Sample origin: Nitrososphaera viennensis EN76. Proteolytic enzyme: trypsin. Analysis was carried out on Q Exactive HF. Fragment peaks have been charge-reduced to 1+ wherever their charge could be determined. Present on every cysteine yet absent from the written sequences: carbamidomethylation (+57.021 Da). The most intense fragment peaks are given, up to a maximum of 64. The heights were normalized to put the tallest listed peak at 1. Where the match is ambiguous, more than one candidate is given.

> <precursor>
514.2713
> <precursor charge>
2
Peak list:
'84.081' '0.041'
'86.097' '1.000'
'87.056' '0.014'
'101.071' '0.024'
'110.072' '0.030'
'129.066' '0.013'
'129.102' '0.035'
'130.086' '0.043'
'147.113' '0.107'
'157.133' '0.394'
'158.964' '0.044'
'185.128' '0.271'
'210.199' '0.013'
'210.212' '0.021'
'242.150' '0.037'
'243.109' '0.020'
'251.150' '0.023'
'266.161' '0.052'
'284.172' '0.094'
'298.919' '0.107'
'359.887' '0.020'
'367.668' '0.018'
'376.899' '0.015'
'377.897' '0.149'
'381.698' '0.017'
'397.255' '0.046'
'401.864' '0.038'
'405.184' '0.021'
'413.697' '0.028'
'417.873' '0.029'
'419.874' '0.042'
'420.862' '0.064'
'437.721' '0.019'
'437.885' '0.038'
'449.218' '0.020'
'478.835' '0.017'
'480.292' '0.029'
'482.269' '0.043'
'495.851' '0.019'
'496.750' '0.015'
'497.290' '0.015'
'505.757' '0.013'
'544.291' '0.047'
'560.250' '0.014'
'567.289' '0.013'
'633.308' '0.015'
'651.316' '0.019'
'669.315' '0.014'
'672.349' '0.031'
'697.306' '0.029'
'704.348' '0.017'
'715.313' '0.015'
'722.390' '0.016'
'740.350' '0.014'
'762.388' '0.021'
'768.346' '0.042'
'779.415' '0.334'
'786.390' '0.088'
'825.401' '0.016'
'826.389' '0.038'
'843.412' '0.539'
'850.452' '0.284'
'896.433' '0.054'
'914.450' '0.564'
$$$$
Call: IAGNQM(+15.99)LHK [99%]
Modified residues: oxidation on M6
Elemental formula: C43H74N14O13S
Monoisotopic mass: 1026.5280 Da
Intensity explained: 81%
Cleavages seen: 8 of 8
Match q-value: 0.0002
Taxon: Nitrososphaera viennensis
Residues the ladder does not order: none
Labelled peaks: 84.081 K-NH3 immonium; 86.097 L/I immonium; 87.056 N immonium; 101.071 Q immonium; 110.072 H immonium; 129.066 internal AG; 129.102 y1-H2O; 130.086 y1-NH3; 147.113 y1; 157.133 a2; 185.128 b2; 242.150 b3; 243.109 internal NQ; 251.150 internal LH; 266.161 y2-H2O; 284.172 y2; 397.255 y3; 413.697 y7-NH3^2; 449.218 y8-NH3^2; 480.292 y4-CH4SO; 482.269 p-CH4SO^2; 505.757 p-NH3^2; 544.291 y4; 567.289 b6-CH4SO; 672.349 y5; 722.390 y6-CH4SO; 779.415 y7-CH4SO; 786.390 y6; 826.389 y7-NH3; 843.412 y7; 850.452 y8-CH4SO; 914.450 y8